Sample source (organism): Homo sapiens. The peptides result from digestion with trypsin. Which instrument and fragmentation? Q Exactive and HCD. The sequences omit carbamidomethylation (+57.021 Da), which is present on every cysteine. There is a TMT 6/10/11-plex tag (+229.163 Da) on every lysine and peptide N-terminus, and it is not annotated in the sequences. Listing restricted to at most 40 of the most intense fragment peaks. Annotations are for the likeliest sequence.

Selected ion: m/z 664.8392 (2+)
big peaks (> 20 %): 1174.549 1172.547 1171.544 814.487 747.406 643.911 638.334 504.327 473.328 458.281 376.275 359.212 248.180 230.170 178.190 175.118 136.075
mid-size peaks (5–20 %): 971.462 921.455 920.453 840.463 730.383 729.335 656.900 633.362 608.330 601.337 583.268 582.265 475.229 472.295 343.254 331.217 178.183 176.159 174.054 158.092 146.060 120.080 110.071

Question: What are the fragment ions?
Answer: 230.17 (tag ion), 175.12 (y(1)), 136.08 (Y immonium), 359.21 (b(1)), 601.34 (b(3)), 158.09 (y(1)-17), 472.30 (b(2)), 920.45 (b(5)), 730.38 (b(4)), 582.27 (y(4)-17), 331.22 (a(1))

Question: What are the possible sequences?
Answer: ELEEW(+3.99)YAR
P(correct): 90%